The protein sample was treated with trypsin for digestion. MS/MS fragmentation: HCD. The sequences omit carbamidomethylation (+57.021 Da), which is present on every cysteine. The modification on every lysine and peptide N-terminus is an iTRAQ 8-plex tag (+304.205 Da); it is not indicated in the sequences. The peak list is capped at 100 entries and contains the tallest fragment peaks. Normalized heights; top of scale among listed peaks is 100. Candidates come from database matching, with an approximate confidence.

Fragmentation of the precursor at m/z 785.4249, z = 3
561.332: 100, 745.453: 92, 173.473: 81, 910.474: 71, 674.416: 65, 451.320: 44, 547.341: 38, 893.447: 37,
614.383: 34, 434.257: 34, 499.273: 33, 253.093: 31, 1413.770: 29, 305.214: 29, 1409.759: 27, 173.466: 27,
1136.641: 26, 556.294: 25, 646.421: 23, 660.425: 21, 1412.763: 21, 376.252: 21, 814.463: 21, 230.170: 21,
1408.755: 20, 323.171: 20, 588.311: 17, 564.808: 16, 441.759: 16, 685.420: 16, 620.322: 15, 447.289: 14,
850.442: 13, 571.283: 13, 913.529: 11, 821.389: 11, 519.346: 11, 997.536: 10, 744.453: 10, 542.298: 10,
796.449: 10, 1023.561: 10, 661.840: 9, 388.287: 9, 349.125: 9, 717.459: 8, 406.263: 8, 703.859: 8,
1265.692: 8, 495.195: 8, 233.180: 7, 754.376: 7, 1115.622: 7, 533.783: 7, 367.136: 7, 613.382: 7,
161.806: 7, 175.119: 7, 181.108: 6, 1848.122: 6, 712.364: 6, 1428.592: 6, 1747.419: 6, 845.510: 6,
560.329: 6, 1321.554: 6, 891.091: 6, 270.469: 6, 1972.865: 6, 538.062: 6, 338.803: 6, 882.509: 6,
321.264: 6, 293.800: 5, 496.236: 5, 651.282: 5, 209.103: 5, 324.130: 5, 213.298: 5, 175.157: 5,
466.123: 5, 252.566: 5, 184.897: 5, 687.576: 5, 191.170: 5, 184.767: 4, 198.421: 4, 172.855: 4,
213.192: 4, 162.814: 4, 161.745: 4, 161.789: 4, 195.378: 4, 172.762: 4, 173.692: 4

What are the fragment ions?
451.32 is y1, 614.38 is y2, 685.42 is y3, 814.46 is y4, 913.53 is y5, 1115.62 is y7, 376.25 is b1, 447.29 is b2, 561.33 is b3, 674.42 is b4, 745.45 is b5, 882.51 is b6, 441.76 is b6++, 997.54 is b7, 499.27 is b7++, 556.29 is b8++, 620.32 is b9++, 796.45 is y4-H2O, 661.84 is b10-H2O++, 712.36 is b11-H2O++, 646.42 is a4, 717.46 is a5, 324.13 is int AHD, 367.14 is int HDN, 495.20 is int HDNQ, 305.21 is cleaved tag

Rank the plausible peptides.
AANLAHDNQTTVEAYK (prob. 99%)

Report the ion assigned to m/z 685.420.
m/z: 685.420 | Ion: y3 | Description: the last 3 residues (AYK), charge 1+

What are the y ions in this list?
y1, y2, y3, y4, y5 and y7.

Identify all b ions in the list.
b1, b2, b3, b4, b5, b6, b7, b8 and b9.